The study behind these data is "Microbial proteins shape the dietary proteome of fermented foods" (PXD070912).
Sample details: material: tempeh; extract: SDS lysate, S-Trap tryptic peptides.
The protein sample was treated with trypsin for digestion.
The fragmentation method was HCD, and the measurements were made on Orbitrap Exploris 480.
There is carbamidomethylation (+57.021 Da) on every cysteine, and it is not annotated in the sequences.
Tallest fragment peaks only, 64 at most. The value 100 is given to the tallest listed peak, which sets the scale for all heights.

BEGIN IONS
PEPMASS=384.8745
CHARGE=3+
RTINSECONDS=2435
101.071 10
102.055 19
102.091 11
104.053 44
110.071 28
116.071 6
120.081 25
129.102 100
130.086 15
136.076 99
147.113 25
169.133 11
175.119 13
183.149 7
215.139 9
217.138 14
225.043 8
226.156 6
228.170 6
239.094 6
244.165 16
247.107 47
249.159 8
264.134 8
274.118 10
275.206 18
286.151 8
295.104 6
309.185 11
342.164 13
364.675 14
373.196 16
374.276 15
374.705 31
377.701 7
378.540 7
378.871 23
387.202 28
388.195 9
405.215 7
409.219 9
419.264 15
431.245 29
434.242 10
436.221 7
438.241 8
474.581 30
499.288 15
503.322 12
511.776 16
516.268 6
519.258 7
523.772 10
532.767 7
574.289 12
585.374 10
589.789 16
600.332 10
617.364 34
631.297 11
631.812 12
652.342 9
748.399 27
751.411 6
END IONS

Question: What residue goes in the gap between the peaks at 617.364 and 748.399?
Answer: Observed 131.035, residue mass 131.040, matched to methionine (M).

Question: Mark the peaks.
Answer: 147.113 (y(1) +K), 275.206 (y(2) +K), 374.276 (y(3) +V), 503.322 (y(4) +E), 617.364 (y(5) +N), 309.185 (y(5)^2+), 748.399 (y(6) +M), 374.705 (y(6)^2+), 431.245 (y(7)^2+ +L), 405.215 (b(3) +QYL), 129.102 (y(1)-H2O), 130.086 (y(1)-NH3), 600.332 (y(5)-NH3), 274.118 (b(2)-H2O), 387.202 (b(3)-H2O), 101.071 (a(1)), 264.134 (a(2)), 378.871 (precursor-H2O^3+), 228.170 (internal VK), 102.055 (Imm-E), 104.053 (Imm-M), 136.076 (Imm-Y)

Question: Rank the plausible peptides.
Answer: QYLMNEVKK
Conf.: near certain

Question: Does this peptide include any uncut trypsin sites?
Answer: The enzyme failed to cut after K8, giving a count of 1.